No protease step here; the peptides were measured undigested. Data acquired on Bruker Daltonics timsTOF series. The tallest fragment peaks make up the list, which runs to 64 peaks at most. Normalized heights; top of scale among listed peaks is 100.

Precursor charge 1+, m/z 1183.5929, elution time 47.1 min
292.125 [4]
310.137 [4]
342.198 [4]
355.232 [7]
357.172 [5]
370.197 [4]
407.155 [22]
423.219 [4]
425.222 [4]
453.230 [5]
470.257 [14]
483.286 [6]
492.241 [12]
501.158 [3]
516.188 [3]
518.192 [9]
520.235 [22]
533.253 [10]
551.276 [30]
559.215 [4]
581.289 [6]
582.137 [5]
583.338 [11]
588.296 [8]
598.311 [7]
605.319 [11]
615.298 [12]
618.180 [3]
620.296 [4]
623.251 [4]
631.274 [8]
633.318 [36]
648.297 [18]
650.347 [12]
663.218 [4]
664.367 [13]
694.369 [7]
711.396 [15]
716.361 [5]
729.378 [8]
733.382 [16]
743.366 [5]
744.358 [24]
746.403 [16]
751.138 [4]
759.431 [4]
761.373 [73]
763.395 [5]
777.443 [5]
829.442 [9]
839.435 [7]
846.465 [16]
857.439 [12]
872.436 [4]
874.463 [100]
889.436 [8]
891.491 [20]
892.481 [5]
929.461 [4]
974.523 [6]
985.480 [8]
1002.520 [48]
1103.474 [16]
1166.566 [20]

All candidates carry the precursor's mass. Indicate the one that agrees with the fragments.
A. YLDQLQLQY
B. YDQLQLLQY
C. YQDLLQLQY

C, i.e. YQDLLQLQY. Looking at matched b and y ions, we get 9 for A, 10 for B and 13 for C.

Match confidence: 99%
Fragment assignments:
- 292.13: b2
- 310.14: y2
- 342.20: internal-DLL
- 355.23: internal-LLQ
- 357.17: internal-QDL
- 407.16: b3
- 423.22: y3
- 470.26: internal-QDLL
- 483.29: internal-LQLQ
- 492.24: a4
- 520.24: b4
- 551.28: y4
- 605.32: a5
- 615.30: b5-H2O
- 633.32: b5
- 664.37: y5
- 733.38: a6
- 743.37: b6-H2O
- 744.36: b6-NH3
- 761.37: b6
- 777.44: y6
- 846.47: a7
- 857.44: b7-NH3
- 874.46: b7
- 892.48: y7
- 974.52: a8
- 985.48: b8-NH3
- 1002.52: b8
- 1166.57: parent-NH3